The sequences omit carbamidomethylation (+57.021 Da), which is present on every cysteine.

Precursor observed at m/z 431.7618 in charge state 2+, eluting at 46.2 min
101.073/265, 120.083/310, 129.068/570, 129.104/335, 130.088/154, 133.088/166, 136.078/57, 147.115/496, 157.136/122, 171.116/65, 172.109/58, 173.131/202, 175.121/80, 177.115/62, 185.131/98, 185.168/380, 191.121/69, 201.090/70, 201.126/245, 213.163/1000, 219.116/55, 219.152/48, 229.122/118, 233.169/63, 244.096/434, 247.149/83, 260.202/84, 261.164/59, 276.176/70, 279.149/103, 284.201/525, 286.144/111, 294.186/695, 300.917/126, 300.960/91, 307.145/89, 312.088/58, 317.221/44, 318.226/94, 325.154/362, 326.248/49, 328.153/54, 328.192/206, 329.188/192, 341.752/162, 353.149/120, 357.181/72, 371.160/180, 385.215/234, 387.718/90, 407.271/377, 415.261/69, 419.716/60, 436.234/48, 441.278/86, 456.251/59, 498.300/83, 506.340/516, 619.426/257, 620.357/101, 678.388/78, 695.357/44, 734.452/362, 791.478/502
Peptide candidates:
  ENVIIFK [80%]
Assigned peaks:
101.073/265 "?", 120.083/310 "Imm-F", 129.068/570 "?", 129.104/335 "y1-H2O", 130.088/154 "y1-NH3", 133.088/166 "?", 136.078/57 "?", 147.115/496 "y1", 157.136/122 "?", 171.116/65 "?", 172.109/58 "?", 173.131/202 "?", 175.121/80 "?", 177.115/62 "?", 185.131/98 "?", 185.168/380 "?", 191.121/69 "?", 201.090/70 "?", 201.126/245 "?", 213.163/1000 "?", 219.116/55 "?", 219.152/48 "?", 229.122/118 "?", 233.169/63 "?", 244.096/434 "b2", 247.149/83 "?", 260.202/84 "?", 261.164/59 "?", 276.176/70 "y2-H2O", 279.149/103 "?", 284.201/525 "?", 286.144/111 "?", 294.186/695 "y2", 300.917/126 "?", 300.960/91 "?", 307.145/89 "?", 312.088/58 "?", 317.221/44 "?", 318.226/94 "?", 325.154/362 "b3-H2O", 326.248/49 "internal VII", 328.153/54 "?", 328.192/206 "?", 329.188/192 "?", 341.752/162 "?", 353.149/120 "?", 357.181/72 "?", 371.160/180 "?", 385.215/234 "?", 387.718/90 "?", 407.271/377 "y3", 415.261/69 "?", 419.716/60 "?", 436.234/48 "?", 441.278/86 "?", 456.251/59 "b4", 498.300/83 "?", 506.340/516 "?", 619.426/257 "y5", 620.357/101 "?", 678.388/78 "?", 695.357/44 "?", 734.452/362 "?", 791.478/502 "?"

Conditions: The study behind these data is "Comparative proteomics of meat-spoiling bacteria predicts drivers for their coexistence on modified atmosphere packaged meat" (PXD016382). Experimental condition: material: bacterial cells; medium: meat simulation medium; time: exponential growth phase. Peptides were produced with trypsin as the protease. Instrument = Q Exactive HF-X; fragmentation = HCD.